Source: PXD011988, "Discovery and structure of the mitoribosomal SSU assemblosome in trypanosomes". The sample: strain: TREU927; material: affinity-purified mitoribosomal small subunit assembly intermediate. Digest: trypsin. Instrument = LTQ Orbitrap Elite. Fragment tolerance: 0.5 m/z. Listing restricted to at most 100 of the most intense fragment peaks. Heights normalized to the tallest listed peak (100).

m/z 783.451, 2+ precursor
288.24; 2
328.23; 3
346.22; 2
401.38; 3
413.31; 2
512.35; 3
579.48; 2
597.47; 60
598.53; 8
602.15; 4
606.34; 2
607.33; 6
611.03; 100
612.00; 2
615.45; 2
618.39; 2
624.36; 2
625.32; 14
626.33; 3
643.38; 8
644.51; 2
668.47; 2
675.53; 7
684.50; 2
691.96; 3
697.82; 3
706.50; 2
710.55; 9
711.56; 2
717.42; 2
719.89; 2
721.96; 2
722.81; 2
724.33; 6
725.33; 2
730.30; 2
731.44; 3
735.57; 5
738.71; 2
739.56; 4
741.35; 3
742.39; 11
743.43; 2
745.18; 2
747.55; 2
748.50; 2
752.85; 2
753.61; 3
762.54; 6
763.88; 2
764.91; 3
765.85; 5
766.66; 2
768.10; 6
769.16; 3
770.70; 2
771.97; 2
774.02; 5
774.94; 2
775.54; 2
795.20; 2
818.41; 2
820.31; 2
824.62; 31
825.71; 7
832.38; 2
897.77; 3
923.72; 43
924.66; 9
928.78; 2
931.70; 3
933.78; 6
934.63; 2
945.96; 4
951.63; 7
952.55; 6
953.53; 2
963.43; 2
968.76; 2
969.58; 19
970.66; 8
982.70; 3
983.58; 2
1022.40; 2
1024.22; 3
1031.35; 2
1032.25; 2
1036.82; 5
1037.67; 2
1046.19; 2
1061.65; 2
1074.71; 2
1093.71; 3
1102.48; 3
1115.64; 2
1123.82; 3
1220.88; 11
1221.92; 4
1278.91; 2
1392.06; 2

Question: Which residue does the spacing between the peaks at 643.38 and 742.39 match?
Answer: Spacing 99.01 -> valine (V), residue mass 99.07.

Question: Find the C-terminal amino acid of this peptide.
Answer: Arginine, written R.

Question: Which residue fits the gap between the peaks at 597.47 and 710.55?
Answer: A difference of 113.08 is observed; it matches leucine or isoleucine (L/I), residue mass 113.08.

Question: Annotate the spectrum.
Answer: b3-H2O = 328.23 | y3 = 401.38 | b5-H2O = 512.35 | y5-H2O = 579.48 | y5 = 597.47 | y5 isotope = 598.53 | y11++ = 611.03 | b6-H2O = 625.32 | b6 = 643.38 | b6 isotope = 644.51 | y12++ = 675.53 | y6 = 710.55 | y6 isotope = 711.56 | b7-H2O = 724.33 | b7-H2O isotope = 725.33 | b7 = 742.39 | b7 isotope = 743.43 | y7 = 824.62 | y7 isotope = 825.71 | y8 = 923.72 | y8 isotope = 924.66 | b9-H2O = 951.63 | b9 = 969.58 | b9 isotope = 970.66 | y9 = 1036.82 | y9 isotope = 1037.67 | y10 = 1123.82 | y11 = 1220.88 | y11 isotope = 1221.92

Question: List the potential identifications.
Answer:
1. DTEPSIVNIPVLIR [99%]

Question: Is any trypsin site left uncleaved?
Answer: No.

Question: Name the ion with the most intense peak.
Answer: The peak at m/z 611.03 is the ion y11++, which here means the last 11 residues (PSIVNIPVLIR), charge 2+.